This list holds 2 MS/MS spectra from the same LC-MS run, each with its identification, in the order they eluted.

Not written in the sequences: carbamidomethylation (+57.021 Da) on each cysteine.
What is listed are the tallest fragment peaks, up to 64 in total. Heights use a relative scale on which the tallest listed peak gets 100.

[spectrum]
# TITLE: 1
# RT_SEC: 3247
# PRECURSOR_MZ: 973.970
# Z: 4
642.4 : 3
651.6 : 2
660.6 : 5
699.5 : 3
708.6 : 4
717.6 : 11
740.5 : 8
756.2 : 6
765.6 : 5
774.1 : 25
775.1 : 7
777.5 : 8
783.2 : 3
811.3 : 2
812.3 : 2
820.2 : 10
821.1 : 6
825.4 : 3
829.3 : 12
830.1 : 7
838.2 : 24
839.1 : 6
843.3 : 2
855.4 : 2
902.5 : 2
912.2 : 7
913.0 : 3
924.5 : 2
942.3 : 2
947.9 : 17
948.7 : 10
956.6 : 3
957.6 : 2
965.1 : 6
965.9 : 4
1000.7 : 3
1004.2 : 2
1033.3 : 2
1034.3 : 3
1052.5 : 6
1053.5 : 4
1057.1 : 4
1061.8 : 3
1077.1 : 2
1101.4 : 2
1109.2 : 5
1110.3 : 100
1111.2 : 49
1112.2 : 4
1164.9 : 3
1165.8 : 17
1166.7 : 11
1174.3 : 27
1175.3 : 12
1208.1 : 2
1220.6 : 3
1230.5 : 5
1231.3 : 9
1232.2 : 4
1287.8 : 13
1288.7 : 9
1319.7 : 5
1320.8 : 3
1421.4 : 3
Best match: SPSPTVHASSTPAVNIQPDIAGGWDWHTKPGGFGM[Oxidation]GSK at M+2
Match probability: 85%
Other contenders: something else, probability 15%
Matched intensity: 21% | Backbone bonds with an ion: 9 of 37 | Organism: Mus musculus | Residues whose order the peaks leave open: S1-A8, S9-T11, P12-A13, P18-P30, F33-K38
Peak annotations:
b16++	774.1
b17++	838.2
b15++	717.6
y23+++	820.2
b8	777.5
b11	1052.5
y8	756.2
y21++	1109.2
b14	1319.7
b11 isotope	1053.5
y6	642.4
b14 isotope	1320.8
b13	1220.6

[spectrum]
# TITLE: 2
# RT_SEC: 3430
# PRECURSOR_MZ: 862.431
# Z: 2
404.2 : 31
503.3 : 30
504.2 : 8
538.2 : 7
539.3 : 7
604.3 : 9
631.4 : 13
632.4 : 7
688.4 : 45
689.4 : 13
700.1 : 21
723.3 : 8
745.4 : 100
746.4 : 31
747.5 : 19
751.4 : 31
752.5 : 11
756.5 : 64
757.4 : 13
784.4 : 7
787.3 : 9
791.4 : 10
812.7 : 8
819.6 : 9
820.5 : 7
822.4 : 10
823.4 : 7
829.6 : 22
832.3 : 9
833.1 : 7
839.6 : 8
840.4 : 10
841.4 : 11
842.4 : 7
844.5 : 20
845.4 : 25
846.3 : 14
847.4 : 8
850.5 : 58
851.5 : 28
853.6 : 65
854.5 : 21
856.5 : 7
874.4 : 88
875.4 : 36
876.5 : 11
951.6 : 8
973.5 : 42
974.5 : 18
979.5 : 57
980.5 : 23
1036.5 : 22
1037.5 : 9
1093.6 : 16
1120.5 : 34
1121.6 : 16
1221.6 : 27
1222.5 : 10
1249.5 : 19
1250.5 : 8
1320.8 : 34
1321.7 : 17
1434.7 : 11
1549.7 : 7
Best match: VLLM[Oxidation]EFVEGGQVNDR at M+2
Match probability: 99%
Matched intensity: 40% | Backbone bonds with an ion: 9 of 14 | Organism: Mus musculus | Residues whose order the peaks leave open: V1-M4, N13-R15
Peak annotations:
y7	745.4
y8	874.4
y6	688.4
y9	973.5
y8 isotope	875.4
y10	1120.5
y3	404.2
y7 isotope	746.4
y4	503.3
y11	1249.5
y9 isotope	974.5
y10 isotope	1121.6
y6 isotope	689.4
y5	631.4
y4 isotope	504.2
y11 isotope	1250.5
y8-H2O	856.5
y5 isotope	632.4

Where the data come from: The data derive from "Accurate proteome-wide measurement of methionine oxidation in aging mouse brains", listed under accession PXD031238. The sample was obtained from Mus musculus. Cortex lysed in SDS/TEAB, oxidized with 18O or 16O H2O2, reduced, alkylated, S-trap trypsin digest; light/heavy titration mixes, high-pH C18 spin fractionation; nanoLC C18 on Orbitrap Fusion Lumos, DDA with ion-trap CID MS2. Recorded for this sample: strain: C57BL/6; material: brain cortex. The proteins were cleaved with trypsin. The mass spectrometer used was Orbitrap Fusion Lumos, with CID as the fragmentation method. Fragment m/z values are accurate only to about 0.5.